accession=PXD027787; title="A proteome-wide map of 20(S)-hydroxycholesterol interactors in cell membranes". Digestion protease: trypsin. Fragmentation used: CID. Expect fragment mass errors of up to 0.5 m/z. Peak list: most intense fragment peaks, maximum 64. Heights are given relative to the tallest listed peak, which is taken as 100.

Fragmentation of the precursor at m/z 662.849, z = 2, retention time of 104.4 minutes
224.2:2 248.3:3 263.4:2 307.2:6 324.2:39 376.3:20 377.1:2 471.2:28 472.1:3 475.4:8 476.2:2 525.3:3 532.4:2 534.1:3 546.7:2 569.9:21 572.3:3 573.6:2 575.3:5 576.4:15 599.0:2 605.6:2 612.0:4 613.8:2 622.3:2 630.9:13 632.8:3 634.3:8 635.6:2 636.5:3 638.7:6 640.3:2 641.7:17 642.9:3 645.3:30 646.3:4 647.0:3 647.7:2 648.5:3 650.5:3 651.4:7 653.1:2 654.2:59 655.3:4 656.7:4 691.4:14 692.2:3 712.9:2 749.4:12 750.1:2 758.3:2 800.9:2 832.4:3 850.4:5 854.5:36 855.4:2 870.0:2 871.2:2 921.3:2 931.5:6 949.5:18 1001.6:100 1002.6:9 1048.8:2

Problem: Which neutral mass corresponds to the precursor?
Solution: From (m/z − 1.00728) × 2 we get 1323.683 Da.

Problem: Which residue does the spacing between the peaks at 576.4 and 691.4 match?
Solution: That is a gap of 115.0, so it matches aspartate (D) (residue mass 115.0).

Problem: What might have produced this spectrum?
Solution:
- WHFYDTVK[TMT6plex] (confidence 99%)

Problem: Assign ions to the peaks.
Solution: b2 (324.2); y1 (376.3); b3 (471.2); b3+i (472.1); y2 (475.4); y7^2 (569.9); y3 (576.4); b4 (634.3); parent-H2O^2 (654.2); y4 (691.4); y4+i (692.2); b5 (749.4); b6-H2O (832.4); b6 (850.4); y5 (854.5); y5+i (855.4); b7-H2O (931.5); b7 (949.5); y6 (1001.6); y6+i (1002.6)

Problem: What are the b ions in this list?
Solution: b2, b3, b4, b5, b6 and b7.

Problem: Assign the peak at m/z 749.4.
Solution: The peak at m/z 749.4 belongs to b5, i.e. the first 5 residues (WHFYD), charge 1+.

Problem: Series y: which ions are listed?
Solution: y1, y2, y3, y4, y5, y6 and y7.

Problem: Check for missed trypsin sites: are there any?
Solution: No missed sites.